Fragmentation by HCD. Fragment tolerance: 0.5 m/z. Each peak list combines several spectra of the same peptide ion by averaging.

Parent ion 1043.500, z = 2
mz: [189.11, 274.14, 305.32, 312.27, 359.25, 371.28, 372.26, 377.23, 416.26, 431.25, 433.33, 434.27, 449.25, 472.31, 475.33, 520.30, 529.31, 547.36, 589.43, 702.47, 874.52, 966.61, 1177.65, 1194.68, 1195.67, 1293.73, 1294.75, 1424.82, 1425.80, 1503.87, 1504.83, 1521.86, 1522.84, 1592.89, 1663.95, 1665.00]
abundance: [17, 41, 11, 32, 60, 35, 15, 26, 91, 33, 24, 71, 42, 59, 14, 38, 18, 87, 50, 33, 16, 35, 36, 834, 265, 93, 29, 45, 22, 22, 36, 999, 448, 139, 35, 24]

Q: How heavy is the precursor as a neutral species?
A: 2084.985 Da, which is the difference m/z − 1.00728 multiplied by 2.

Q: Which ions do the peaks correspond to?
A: 189.11 is b2, 547.36 is b6-H2O, 589.43 is y6, 702.47 is y7, 874.52 is b9-H2O, 966.61 is y9, 1177.65 is y11-NH3, 1194.68 is y11, 1195.67 is y11+i, 1293.73 is y12, 1294.75 is y12+i, 1424.82 is y13, 1425.80 is y13+i, 1503.87 is y14-H2O, 1504.83 is y14-NH3, 1521.86 is y14, 1522.84 is y14+i, 1592.89 is y15, 1663.95 is y16, 1665.00 is y16+i

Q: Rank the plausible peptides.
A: MGSFAAPMVPMTYISGVGNR
ID confidence: 99%

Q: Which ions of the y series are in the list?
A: y6, y7, y9, y11, y12, y13, y14, y15 and y16.